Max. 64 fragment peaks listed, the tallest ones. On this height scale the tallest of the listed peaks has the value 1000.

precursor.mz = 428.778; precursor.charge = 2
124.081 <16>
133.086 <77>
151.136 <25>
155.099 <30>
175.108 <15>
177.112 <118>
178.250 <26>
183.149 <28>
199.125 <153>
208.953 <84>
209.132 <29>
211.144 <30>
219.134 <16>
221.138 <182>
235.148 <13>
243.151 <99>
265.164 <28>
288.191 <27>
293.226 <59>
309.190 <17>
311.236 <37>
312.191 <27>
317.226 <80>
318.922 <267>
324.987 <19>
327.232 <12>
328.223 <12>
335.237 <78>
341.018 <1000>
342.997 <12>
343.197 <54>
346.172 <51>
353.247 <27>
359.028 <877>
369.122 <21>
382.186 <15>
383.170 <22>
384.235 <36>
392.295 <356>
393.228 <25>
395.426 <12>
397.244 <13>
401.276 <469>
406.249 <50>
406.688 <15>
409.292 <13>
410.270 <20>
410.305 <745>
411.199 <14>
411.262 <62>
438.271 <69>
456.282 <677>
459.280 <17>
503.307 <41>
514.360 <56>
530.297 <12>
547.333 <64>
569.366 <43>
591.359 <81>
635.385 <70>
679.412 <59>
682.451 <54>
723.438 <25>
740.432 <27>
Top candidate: SIAAILIGV
Estimated probability: 35%
Alternatives: VVGSILLVG - 35%; LASALLLGV - 25%
More than one peptide fits the precursor and some of the fragments.
Assignments for the first candidate:
- 175.11: y2
- 288.19: y3
- 343.20: b4
- 401.28: y4
- 438.27: b5-H2O
- 456.28: b5
- 514.36: y5
- 569.37: b6
- 682.45: b7

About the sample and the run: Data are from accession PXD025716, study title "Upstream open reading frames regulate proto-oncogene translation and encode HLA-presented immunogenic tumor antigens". Species: Homo sapiens. Recorded for this sample: material: CD34-enriched hematopoietic progenitor cells from mobilized blood; clinical group: benign (no hematological malignancy); extract: HLA class I peptides (W6/32 immunoaffinity); method: nano-LC-MS/MS, Orbitrap Fusion Lumos, CID, positive. Undigested sample; no protease applied. Fragmentation by CID.